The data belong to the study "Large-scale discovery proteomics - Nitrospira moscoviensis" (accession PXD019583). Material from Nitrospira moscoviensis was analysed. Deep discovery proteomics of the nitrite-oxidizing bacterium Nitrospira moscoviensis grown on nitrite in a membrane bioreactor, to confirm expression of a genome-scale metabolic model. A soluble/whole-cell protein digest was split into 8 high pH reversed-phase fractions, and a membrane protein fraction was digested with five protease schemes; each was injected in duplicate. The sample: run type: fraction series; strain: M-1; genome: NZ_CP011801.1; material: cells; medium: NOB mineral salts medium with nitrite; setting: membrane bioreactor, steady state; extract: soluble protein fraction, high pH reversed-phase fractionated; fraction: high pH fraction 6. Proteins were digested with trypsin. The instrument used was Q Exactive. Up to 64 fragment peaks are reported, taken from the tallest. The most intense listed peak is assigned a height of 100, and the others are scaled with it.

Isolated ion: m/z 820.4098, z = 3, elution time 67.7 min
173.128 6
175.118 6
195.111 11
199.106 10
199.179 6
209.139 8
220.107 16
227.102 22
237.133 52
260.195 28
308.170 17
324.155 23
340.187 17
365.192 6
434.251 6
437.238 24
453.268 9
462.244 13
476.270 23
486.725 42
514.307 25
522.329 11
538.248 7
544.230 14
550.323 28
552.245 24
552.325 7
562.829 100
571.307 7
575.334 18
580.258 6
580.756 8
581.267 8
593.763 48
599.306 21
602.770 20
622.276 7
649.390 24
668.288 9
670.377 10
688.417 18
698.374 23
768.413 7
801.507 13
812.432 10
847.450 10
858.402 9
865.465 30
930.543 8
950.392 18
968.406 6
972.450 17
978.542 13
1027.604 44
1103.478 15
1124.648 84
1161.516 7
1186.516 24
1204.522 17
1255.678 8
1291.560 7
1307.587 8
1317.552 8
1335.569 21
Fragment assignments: {"internal-PP": 195.11, "internal-PE-CO": 199.11, "a2": 209.14, "internal-PE": 227.10, "b2": 237.13, "y2": 260.20, "b3": 308.17, "internal-PPE": 324.16, "internal-PEI": 340.19, "b4": 365.19, "a5": 434.25, "internal-PPEI": 437.24, "internal-PEII": 453.27, "b5": 462.24, "y4": 476.27, "b10^2": 486.73, "y9^2": 514.31, "internal-PPEII": 550.32, "b11^2": 552.25, "y10^2": 562.83, "a6": 571.31, "y5": 575.33, "b12-H2O^2": 593.76, "b6": 599.31, "b12^2": 602.77, "internal-PPEIIV": 649.39, "b13^2": 668.29, "a7": 670.38, "y6": 688.42, "b7": 698.37, "y7": 801.51, "b8": 858.40, "y8": 930.54, "b10": 972.45, "y9": 1027.60, "b11": 1103.48, "y10": 1124.65, "b12-H2O": 1186.52, "b12": 1204.52, "y11": 1255.68, "b13-H2O": 1317.55, "b13": 1335.57}
Leading candidate: VHAGPHVC[Carbamidomethyl]GGMTMPPEIIVSEIK, probability 99%
Modified residues: carbamidomethylation on C8 | Chemical formula: C107H175N29O31S3 | Cleavages seen: 18 of 22 | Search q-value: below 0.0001 | Protein: Pyruvate:ferredoxin oxidoreductase alpha subunit (porA, A0A0K2G8Q9) | Residues: 366-388 | Order taken from the database: V1-H2, S20-E21, I22-K23